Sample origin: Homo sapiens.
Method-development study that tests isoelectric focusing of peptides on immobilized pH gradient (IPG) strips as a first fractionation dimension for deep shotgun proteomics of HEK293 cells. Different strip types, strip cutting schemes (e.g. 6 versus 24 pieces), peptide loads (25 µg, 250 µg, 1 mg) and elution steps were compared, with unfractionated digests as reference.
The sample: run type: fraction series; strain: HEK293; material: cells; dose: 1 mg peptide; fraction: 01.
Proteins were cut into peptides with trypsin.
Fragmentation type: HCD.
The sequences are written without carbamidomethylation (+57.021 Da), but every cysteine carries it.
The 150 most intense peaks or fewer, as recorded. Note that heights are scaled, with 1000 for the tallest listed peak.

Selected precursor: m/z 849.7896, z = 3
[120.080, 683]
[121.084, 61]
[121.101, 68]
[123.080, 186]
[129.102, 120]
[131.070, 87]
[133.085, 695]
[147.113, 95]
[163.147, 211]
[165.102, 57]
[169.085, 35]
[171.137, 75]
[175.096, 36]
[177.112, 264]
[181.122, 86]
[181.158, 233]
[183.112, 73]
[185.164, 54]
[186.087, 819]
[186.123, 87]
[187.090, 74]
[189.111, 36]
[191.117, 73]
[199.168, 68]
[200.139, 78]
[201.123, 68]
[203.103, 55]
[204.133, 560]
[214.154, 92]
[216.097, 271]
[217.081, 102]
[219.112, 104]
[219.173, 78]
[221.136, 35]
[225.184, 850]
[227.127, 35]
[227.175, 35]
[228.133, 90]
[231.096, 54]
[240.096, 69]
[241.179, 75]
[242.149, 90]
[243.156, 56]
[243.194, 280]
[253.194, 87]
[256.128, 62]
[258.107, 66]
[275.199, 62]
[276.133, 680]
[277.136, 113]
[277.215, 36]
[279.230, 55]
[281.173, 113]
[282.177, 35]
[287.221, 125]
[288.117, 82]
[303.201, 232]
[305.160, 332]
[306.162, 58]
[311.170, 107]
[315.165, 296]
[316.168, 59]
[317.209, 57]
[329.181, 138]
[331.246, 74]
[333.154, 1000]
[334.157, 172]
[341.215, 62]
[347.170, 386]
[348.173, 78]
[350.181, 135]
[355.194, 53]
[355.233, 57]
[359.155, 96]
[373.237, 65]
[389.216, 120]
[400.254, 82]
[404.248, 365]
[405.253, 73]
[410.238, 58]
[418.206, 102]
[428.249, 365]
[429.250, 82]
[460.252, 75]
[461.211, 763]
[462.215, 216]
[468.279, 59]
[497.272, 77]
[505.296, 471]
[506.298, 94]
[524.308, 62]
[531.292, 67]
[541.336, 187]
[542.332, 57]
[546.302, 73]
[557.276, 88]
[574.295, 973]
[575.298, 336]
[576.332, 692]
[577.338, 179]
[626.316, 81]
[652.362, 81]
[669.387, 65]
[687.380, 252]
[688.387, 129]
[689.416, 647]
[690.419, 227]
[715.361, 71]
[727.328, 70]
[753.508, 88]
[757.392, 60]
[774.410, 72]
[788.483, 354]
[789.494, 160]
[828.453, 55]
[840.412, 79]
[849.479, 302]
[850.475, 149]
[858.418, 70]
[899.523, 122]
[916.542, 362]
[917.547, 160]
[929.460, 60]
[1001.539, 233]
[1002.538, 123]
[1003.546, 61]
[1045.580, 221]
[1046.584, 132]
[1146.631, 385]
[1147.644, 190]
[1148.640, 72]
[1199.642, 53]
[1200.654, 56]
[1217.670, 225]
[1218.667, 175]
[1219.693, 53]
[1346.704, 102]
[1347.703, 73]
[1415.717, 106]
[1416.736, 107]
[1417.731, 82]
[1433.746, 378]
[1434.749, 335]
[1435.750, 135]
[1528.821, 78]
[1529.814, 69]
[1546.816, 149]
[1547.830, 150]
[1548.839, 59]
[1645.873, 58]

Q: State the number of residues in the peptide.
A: 24 amino acid residues.

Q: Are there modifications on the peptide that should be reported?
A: Yes, the peptide has carbamylation on the N-terminus.

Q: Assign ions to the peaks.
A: y1 = 147.113 | y2 = 204.133 | y3 = 303.201 | y4 = 404.248 | y5 = 505.296 | y6 = 576.332 | y7 = 689.416 | y8 = 788.483 | y9 = 916.542 | y10 = 1045.580 | y11 = 1146.631 | y12 = 1217.670 | y13 = 1346.704 | y14 = 1433.746 | y15 = 1546.816 | b2 = 186.087 | b3 = 333.154 | b4 = 461.211 | b5 = 574.295 | b6 = 687.380 | b7 = 774.410 | b9 = 1001.539 | y1-18 = 129.102 | y2-18 = 186.123 | y9-17 = 899.523 | y15-18 = 1528.821 | b7-17 = 757.392 | a3 = 305.160 | a5 = 546.302 | internal IS-18 = 183.112 | internal AF-28 = 191.117 | internal QV-28 = 200.139 | internal IS = 201.123 | internal TT = 203.103 | internal QI-28 = 214.154 | internal SQ = 216.097 | internal SE = 217.081 | internal AF = 219.112 | internal II = 227.175 | internal QV = 228.133 | internal TE = 231.096 | internal EQ-18 = 240.096 | internal QI = 242.149 | internal EQ = 258.107 | internal FQ = 276.133 | internal SEA = 288.117 | internal ISQ-18 = 311.170 | internal SQV = 315.165 | internal ISQ = 329.181 | internal QVI = 341.215 | internal AFQ = 347.170 | internal QII = 355.233 | internal TEQ = 359.155 | internal FQI = 389.216 | internal ISQV = 428.249 | internal AFQI = 460.252 | Imm-F = 120.080 | Imm-F 13C = 121.084 | b2 13C = 187.090 | internal FQ 13C = 277.136 | a3 13C = 306.162 | internal SQV 13C = 316.168 | b3 13C = 334.157 | internal AFQ 13C = 348.173 | y4 13C = 405.253 | internal ISQV 13C = 429.250 | b4 13C = 462.215 | y5 13C = 506.298 | b5 13C = 575.298 | y6 13C = 577.338 | b6 13C = 688.387 | y7 13C = 690.419 | y9 13C = 917.547 | b9 13C = 1002.538 | b9 13C2 = 1003.546 | y10 13C = 1046.584 | y11 13C = 1147.644 | y11 13C2 = 1148.640 | y12 13C = 1218.667 | y13 13C = 1347.703 | y14 13C = 1434.749 | y14 13C2 = 1435.750 | y15-18 13C = 1529.814 | y15 13C = 1547.830 | y15 13C2 = 1548.839

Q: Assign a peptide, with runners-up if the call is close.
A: (+43.01)-AAFQIISQVISEATEQVLATTVGK - firm, 99%

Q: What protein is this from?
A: A-kinase anchor protein 1, mitochondrial (AKAP1, Q92667), residues 347 to 370.